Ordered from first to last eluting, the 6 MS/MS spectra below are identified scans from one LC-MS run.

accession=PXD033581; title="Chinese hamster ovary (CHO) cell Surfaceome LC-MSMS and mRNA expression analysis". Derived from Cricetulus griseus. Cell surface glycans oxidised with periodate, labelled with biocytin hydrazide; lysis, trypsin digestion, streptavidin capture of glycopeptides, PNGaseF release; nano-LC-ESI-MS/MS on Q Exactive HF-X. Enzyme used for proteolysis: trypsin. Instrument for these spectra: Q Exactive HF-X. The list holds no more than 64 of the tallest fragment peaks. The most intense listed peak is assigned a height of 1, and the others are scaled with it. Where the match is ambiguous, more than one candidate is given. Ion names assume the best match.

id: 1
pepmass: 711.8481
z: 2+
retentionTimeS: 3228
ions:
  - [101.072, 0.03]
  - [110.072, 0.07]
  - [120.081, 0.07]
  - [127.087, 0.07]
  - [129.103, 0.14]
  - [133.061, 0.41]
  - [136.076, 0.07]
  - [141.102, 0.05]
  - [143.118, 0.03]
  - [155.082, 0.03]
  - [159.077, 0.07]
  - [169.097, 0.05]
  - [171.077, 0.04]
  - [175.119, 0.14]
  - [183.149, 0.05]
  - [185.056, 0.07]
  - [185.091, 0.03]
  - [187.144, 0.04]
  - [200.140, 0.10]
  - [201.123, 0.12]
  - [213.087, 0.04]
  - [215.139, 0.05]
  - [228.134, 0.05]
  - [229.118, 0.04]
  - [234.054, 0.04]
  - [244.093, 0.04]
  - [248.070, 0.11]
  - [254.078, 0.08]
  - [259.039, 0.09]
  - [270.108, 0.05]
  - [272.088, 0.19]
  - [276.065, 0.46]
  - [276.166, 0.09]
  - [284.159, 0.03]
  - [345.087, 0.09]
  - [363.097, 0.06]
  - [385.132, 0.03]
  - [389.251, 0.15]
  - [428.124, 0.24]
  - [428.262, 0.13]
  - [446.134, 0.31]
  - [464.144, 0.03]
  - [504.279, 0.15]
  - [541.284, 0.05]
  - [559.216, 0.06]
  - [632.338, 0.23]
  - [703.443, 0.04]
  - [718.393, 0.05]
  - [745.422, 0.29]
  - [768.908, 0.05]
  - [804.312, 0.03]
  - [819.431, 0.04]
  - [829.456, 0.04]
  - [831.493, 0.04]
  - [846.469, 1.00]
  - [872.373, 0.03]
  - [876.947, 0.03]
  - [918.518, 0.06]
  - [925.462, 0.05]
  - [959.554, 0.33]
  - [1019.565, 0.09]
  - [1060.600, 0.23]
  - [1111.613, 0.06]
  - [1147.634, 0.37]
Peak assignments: [(175.119, "y1"), (276.166, "y2"), (389.251, "y3"), (504.279, "y4"), (632.338, "y5"), (745.422, "y6"), (846.469, "y7"), (959.554, "y8"), (1060.600, "y9"), (1147.634, "y10"), (276.065, "b2"), (363.097, "b3"), (464.144, "b4"), (259.039, "b2-NH3"), (345.087, "b3-H2O"), (446.134, "b4-H2O"), (559.216, "b5-H2O"), (248.070, "a2"), (187.144, "int(TI-CO)"), (201.123, "int(N[+0.9840]I-CO)"), (215.139, "int(TI)"), (229.118, "int(N[+0.9840]I)"), (244.093, "int(QN[+0.9840])"), (101.072, "Imm-Q")]
Candidates, best first:
- NC[+58.0055]STITLQN[+0.9840]ITR 90%

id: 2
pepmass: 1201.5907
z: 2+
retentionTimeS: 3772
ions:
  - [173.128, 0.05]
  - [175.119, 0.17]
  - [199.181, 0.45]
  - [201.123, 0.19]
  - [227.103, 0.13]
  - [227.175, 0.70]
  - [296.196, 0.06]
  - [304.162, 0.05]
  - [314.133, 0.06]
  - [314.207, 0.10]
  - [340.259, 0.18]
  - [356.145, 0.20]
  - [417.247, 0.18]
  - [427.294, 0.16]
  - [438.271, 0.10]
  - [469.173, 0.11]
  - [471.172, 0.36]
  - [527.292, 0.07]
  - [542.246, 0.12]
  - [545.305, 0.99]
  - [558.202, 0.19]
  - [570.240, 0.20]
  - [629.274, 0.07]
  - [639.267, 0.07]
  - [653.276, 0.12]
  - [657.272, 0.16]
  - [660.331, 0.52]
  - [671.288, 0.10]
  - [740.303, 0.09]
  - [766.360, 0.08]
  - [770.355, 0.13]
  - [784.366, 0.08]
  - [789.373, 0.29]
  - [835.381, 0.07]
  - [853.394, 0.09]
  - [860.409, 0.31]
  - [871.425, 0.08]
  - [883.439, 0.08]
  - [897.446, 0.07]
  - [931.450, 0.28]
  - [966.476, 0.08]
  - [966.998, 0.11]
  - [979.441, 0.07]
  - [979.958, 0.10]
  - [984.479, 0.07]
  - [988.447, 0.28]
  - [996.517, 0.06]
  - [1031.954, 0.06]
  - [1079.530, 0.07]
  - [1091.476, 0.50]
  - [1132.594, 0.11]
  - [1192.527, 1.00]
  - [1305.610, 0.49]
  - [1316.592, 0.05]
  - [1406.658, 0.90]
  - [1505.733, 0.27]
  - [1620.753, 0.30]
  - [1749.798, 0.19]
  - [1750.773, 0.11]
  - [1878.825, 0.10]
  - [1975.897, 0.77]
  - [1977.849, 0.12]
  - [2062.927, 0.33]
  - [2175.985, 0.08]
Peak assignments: [(175.119, "y1"), (304.162, "y2"), (417.247, "y3"), (545.305, "y4"), (1091.476, "y9"), (1192.527, "y10"), (1305.610, "y11"), (1406.658, "y12"), (1505.733, "y13"), (1620.753, "y14"), (1749.798, "y15"), (1878.825, "y16"), (1975.897, "y17"), (988.447, "y17^2"), (2062.927, "y18"), (1031.954, "y18^2"), (2175.985, "y19"), (227.175, "b2"), (340.259, "b3"), (427.294, "b4"), (897.446, "b8"), (996.517, "b9"), (527.292, "y4-H2O"), (979.441, "y17-H2O^2"), (199.181, "a2"), (173.128, "int(IS-CO)"), (201.123, "int(IS)"), (227.103, "int(PE)"), (296.196, "int(IIS-H2O)"), (314.133, "int(SPE)"), (314.207, "int(IIS)"), (356.145, "int(PEE)"), (471.172, "int(PEEN[+0.9840])"), (570.240, "int(PEEN[+0.9840]V)"), (671.288, "int(PEEN[+0.9840]VT)")]
Candidates, best first:
- IIISPEEN[+0.9840]VTLTC[+58.0055]AAENQLER 90%
Source protein: CD166 antigen (Alcam, G3HRF8)
Residues: 473-493

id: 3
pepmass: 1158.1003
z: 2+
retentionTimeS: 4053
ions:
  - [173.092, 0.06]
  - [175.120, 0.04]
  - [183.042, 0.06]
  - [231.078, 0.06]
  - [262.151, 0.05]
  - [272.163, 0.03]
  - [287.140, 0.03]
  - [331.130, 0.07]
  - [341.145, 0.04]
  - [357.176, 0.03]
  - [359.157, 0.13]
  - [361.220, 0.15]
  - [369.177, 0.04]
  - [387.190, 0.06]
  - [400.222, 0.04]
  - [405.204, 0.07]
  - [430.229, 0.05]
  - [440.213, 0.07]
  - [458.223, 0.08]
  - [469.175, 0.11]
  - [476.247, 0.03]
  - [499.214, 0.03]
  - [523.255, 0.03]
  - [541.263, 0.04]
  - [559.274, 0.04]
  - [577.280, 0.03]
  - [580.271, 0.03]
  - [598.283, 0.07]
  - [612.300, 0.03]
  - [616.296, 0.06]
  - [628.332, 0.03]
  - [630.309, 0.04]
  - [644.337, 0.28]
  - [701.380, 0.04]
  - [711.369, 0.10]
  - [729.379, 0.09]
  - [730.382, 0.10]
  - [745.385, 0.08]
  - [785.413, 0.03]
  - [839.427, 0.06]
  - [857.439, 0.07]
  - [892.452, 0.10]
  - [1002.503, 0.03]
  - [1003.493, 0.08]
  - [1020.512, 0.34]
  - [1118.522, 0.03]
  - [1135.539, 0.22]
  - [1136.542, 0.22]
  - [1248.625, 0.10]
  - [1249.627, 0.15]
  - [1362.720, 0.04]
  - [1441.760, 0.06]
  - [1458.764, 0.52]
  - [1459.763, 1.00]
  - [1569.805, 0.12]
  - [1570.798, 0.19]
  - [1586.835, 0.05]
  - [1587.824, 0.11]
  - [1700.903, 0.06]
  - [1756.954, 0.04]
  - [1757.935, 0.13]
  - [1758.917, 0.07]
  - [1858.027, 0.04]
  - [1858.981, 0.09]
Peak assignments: [(175.120, "y1"), (262.151, "y2"), (361.220, "y3"), (476.247, "y4"), (644.337, "y6"), (745.385, "y7"), (892.452, "y8"), (1020.512, "y9"), (1135.539, "y10"), (1248.625, "y11"), (1458.764, "y13"), (173.092, "b2"), (359.157, "b4"), (458.223, "b5"), (559.274, "b6"), (616.296, "b7"), (729.379, "b8"), (857.439, "b9"), (1002.503, "y9-H2O"), (1003.493, "y9-NH3"), (1118.522, "y10-NH3"), (1569.805, "y14-NH3"), (341.145, "b4-H2O"), (440.213, "b5-H2O"), (541.263, "b6-H2O"), (598.283, "b7-H2O"), (711.369, "b8-H2O"), (839.427, "b9-H2O"), (430.229, "a5"), (701.380, "a8"), (272.163, "int(TGL)"), (357.176, "int(LN[Deamidated]Q)"), (387.190, "int(ADVT)"), (400.222, "int(TGLQ)"), (1136.542, "y10 iso1"), (1249.627, "y11 iso1"), (1570.798, "y14-NH3 iso1")]
Candidates, best first:
- TAADVTGLQPILN[Deamidated]QFTPAN[Deamidated]VSR 99%
Modifications: deamidation on N13 and deamidation on N19
Molecular formula: C101H163N27O35
Error: +2.4 ppm

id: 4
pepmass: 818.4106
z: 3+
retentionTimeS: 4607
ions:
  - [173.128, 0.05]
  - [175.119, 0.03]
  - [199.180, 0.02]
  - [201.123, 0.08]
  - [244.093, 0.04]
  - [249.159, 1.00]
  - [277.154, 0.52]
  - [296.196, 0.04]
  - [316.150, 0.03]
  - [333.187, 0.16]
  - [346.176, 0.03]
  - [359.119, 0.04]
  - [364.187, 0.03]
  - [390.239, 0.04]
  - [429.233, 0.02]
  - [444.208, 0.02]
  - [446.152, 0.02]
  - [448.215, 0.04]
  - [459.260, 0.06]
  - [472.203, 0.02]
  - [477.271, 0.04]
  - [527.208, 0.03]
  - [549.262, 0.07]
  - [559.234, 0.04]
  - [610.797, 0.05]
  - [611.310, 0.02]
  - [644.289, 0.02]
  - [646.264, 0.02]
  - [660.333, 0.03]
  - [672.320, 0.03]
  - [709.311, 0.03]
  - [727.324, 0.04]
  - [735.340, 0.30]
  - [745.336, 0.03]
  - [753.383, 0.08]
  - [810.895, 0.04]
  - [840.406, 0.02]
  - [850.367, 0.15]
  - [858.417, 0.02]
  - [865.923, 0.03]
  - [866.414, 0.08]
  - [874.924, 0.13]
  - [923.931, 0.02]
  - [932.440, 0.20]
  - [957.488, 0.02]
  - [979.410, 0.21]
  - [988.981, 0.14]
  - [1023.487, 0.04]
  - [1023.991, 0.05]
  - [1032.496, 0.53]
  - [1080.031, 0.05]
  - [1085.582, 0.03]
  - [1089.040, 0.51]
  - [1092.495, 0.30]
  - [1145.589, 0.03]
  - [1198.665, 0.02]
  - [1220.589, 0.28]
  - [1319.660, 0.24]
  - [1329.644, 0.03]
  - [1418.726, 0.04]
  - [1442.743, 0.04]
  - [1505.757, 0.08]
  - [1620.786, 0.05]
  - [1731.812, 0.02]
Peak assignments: [(175.119, "y1"), (333.187, "y3"), (448.215, "y4"), (549.262, "y5"), (735.340, "y6"), (850.367, "y7"), (979.410, "y8"), (1092.495, "y9"), (1220.589, "y10"), (610.797, "y10^2"), (1319.660, "y11"), (660.333, "y11^2"), (1418.726, "y12"), (1505.757, "y13"), (753.383, "y13^2"), (1620.786, "y14"), (810.895, "y14^2"), (874.924, "y15^2"), (932.440, "y16^2"), (988.981, "y17^2"), (1032.496, "y18^2"), (1089.040, "y19^2"), (1145.589, "y20^2"), (277.154, "b2"), (390.239, "b3"), (477.271, "b4"), (1731.812, "y15-NH3"), (865.923, "y15-H2O^2"), (866.414, "y15-NH3^2"), (923.931, "y16-NH3^2"), (1023.487, "y18-H2O^2"), (1023.991, "y18-NH3^2"), (1080.031, "y19-H2O^2"), (459.260, "b4-H2O"), (249.159, "a2"), (173.128, "int(IS-CO)"), (201.123, "int(IS)"), (244.093, "int(DQ)"), (316.150, "int(SLD)"), (359.119, "int(DQD)"), (429.233, "int(ISLD)"), (444.208, "int(SLDQ)"), (446.152, "int(DQDS)"), (472.203, "int(LDQD)")]
Candidates, best first:
- YIISLDQDSVVKLEN[Deamidated]WTDASR 99%
Modifications: deamidation on N15
Molecular formula: C108H169N27O38
Error: -0.9 ppm

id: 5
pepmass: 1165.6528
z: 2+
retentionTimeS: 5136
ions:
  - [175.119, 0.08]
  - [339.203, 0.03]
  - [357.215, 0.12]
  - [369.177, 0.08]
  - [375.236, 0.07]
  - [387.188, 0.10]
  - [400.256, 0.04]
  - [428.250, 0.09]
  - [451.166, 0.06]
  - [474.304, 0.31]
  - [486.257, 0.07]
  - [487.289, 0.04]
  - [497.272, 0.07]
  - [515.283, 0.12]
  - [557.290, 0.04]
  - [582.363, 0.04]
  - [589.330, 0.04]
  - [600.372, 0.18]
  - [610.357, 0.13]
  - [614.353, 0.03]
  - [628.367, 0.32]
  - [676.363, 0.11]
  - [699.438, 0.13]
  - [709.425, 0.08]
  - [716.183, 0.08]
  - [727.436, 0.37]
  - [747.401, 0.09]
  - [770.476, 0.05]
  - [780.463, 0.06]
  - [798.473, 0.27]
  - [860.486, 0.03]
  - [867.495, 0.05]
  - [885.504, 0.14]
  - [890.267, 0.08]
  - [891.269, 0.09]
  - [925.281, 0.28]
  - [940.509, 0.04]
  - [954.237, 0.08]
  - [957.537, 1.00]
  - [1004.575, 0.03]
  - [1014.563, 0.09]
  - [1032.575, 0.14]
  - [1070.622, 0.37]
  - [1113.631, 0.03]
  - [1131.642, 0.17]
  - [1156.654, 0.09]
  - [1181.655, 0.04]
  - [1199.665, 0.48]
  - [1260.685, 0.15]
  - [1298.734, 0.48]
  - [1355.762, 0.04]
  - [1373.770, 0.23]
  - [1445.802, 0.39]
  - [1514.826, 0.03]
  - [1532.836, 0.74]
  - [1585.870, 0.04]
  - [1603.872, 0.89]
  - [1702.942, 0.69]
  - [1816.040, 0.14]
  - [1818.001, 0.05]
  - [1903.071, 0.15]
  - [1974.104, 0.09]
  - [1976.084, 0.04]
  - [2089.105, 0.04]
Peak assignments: [(175.119, "y1"), (375.236, "y3"), (474.304, "y4"), (589.330, "y5"), (676.363, "y6"), (747.401, "y7"), (860.486, "y8"), (957.537, "y9"), (1070.622, "y10"), (1199.665, "y11"), (1298.734, "y12"), (1445.802, "y13"), (1532.836, "y14"), (1603.872, "y15"), (1702.942, "y16"), (1816.040, "y17"), (1903.071, "y18"), (1974.104, "y19"), (2089.105, "y20"), (357.215, "b3"), (428.250, "b4"), (515.283, "b5"), (628.367, "b6"), (727.436, "b7"), (798.473, "b8"), (885.504, "b9"), (1032.575, "b10"), (1131.642, "b11"), (1260.685, "b12"), (1373.770, "b13"), (940.509, "y9-NH3"), (1181.655, "y11-H2O"), (1514.826, "y14-H2O"), (1585.870, "y15-H2O"), (339.203, "b3-H2O"), (497.272, "b5-H2O"), (610.357, "b6-H2O"), (709.425, "b7-H2O"), (780.463, "b8-H2O"), (867.495, "b9-H2O"), (1014.563, "b10-H2O"), (1113.631, "b11-H2O"), (1355.762, "b13-H2O"), (400.256, "a4"), (487.289, "a5"), (600.372, "a6"), (699.438, "a7"), (770.476, "a8"), (1004.575, "a10"), (1156.654, "parent-H2O^2"), (387.188, "int(LN[Deamidated]AS)")]
Candidates, best first:
- KLN[Deamidated]ASIVASFVELPLASDVSLR 95%
Modifications: deamidation on N3
Molecular formula: C105H176N26O33
Error: +0.7 ppm
Source protein: Endoglin (Eng, A0A8C2MBV1)
Residues: 315-336

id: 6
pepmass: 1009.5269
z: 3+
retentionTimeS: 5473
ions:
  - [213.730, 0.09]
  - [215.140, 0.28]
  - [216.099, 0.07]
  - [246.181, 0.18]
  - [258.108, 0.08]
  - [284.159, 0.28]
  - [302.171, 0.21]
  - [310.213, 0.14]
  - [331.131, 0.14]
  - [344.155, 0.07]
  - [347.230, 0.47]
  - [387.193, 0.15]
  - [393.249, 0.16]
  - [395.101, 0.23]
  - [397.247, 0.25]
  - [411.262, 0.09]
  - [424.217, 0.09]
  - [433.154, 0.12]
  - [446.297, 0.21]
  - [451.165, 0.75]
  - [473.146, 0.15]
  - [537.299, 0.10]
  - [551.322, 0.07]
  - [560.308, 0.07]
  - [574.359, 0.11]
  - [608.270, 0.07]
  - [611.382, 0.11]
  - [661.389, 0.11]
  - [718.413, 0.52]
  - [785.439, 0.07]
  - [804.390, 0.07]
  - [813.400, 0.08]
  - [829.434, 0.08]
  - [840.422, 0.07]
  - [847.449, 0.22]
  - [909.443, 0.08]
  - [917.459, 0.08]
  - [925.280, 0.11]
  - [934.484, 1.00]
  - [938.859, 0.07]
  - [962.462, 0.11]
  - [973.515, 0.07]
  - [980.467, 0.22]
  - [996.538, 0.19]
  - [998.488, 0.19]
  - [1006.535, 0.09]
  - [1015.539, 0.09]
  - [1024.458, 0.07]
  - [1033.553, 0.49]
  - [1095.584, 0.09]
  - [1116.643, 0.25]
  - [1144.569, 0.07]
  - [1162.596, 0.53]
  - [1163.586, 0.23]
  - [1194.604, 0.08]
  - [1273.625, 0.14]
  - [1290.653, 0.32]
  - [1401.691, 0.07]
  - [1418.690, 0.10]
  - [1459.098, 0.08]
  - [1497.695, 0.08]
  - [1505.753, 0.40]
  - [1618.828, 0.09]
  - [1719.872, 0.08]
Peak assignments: [(246.181, "y2"), (347.230, "y3"), (446.297, "y4"), (574.359, "y5"), (661.389, "y6"), (718.413, "y7"), (847.449, "y8"), (934.484, "y9"), (1033.553, "y10"), (1162.596, "y11"), (1290.653, "y12"), (1505.753, "y14"), (1618.828, "y15"), (1719.872, "y16"), (215.140, "b2"), (302.171, "b3"), (840.422, "b7"), (998.488, "b9"), (1194.604, "b11"), (829.434, "y8-H2O"), (917.459, "y9-NH3"), (1015.539, "y10-H2O"), (1273.625, "y12-NH3"), (1401.691, "y13-NH3"), (1006.535, "y19-NH3^2"), (284.159, "b3-H2O"), (397.247, "b4-H2O"), (560.308, "b5-H2O"), (909.443, "b8-H2O"), (980.467, "b9-H2O"), (216.099, "int(SQ)"), (258.108, "int(QE)"), (310.213, "int(PVL)"), (344.155, "int(SQQ)"), (411.262, "int(PVLT)")]
Candidates, best first:
- TLSIYN[Deamidated]FSAPVLTLSQQEVSEGSQVTVK 90%
Modifications: deamidation on N6
Molecular formula: C134H216N32O47
Error: +3.1 ppm
Source protein: Intercellular adhesion molecule 1 (ICAM1, Q9ERF7)
Residues: 304-331